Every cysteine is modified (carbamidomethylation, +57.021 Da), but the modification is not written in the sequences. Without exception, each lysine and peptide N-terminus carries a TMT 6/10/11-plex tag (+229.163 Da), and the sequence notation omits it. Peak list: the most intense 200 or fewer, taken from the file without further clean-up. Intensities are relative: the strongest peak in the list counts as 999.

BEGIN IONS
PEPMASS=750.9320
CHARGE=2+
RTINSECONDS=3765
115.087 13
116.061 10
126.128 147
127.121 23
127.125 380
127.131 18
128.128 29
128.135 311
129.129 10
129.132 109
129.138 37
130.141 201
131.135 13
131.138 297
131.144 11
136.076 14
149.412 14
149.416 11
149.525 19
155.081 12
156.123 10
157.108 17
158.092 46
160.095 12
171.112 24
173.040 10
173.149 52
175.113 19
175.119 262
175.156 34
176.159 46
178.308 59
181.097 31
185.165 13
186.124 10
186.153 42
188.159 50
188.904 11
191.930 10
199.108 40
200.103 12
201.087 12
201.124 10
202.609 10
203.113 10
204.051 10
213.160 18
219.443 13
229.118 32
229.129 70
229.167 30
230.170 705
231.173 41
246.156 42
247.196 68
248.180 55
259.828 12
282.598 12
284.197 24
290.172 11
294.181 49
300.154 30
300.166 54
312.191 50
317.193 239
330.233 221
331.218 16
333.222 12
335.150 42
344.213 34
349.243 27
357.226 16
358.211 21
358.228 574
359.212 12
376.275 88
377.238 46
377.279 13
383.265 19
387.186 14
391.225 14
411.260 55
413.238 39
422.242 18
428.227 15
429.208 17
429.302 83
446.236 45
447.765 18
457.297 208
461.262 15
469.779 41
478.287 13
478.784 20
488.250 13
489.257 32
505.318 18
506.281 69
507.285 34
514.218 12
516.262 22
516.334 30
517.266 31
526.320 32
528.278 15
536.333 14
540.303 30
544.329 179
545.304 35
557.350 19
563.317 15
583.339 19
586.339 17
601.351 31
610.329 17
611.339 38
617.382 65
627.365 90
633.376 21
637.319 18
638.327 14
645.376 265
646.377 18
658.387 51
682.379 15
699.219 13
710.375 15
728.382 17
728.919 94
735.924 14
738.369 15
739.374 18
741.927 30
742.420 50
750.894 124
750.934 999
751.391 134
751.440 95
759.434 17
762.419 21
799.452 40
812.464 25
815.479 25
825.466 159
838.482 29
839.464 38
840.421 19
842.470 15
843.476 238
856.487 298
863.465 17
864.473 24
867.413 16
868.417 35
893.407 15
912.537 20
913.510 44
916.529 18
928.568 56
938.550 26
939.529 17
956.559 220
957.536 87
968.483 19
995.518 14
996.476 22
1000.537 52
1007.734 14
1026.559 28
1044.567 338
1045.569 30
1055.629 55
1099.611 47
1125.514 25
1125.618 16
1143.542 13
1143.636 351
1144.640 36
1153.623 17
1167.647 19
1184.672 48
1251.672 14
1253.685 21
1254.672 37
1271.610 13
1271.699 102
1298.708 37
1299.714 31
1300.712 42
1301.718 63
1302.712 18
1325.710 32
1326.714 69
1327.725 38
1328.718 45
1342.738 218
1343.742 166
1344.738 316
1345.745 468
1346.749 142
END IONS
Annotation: y1 +R = 175.119, y2 +A = 246.156, y3 +A = 317.193, y4 +E = 446.236, y5 +V = 545.304, y6 +L = 658.387, y7 +T = 759.434, y8 +P = 856.487, y9 +T = 957.536, y10 +S = 1044.567, y11 +V = 1143.636, b1 +Q = 358.228, b2 +V = 457.297, b3 +S = 544.329, b4 +T = 645.376, b6 +PT = 843.476, b7 +L = 956.559, b8 +V = 1055.629, b9 +E = 1184.672, y1-H2O = 157.108, y1-NH3 = 158.092, y2-NH3 = 229.129, y3-NH3 = 300.166, y4-H2O = 428.227, y4-NH3 = 429.208, y5-NH3 = 528.278, y8-H2O = 838.482, y8-NH3 = 839.464, y10-H2O = 1026.559, y11-H2O = 1125.618, y11-H2O^2 = 563.317, b3-H2O = 526.320, b4-H2O = 627.365, b6-H2O = 825.466, b7-H2O = 938.550, b7-NH3 = 939.529, b9-NH3 = 1167.647, a1 = 330.233, a2 = 429.302, a3 = 516.334, a4 = 617.382, a6 = 815.479, a7 = 928.568, p-H2O^2 = 741.927, p^2 = 750.934, internal-TP-CO = 171.112, internal-TP-H2O = 181.097, internal-LV-CO = 185.165, internal-TP = 199.108, internal-EA = 201.087, internal-VE-CO = 201.124, internal-LV = 213.160, internal-VE = 229.118, internal-PTL-H2O = 294.181, internal-TPT = 300.154, internal-PTL = 312.191, internal-STPT = 387.186, internal-PTLV = 411.260, internal-TPTL = 413.238, internal-PTLVE = 540.303, internal-PTLVEA = 611.339, whole tag = 230.170, tag reporter = 126.128, tag reporter = 127.121, tag reporter = 127.125, tag reporter = 127.131, tag reporter = 128.128, tag reporter = 128.135, tag reporter = 129.129, tag reporter = 129.132, tag reporter = 129.138, tag reporter = 130.141, tag reporter = 131.135, tag reporter = 131.138, tag reporter = 131.144, whole tag iso1 = 231.173, b4 iso1 = 646.377, p^2 iso1 = 751.440, y10 iso1 = 1045.569, y11 iso1 = 1144.640
Sequences that fit:
#1 QVSTPTLVEAAR (0.99)
Chemical formula: C62[13C]4H114N17[15N]O21
Calculated monoisotopic mass: 1499.8510 Da
Precursor error: -1.1 ppm
Intensity explained: 66%
Bond coverage: 11 of 11
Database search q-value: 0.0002
Neutral mass: 1499.849 Da
Termini: one end was not made by the enzyme
Order not shown by the fragments: none

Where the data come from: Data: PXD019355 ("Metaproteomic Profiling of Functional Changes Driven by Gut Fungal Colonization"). Material from Mus musculus was analysed. Experimental condition: material: jejunal tissue. Enzymatic digestion was performed using trypsin. The peptide ions were fragmented by HCD; the mass spectrometer was Orbitrap Fusion Lumos.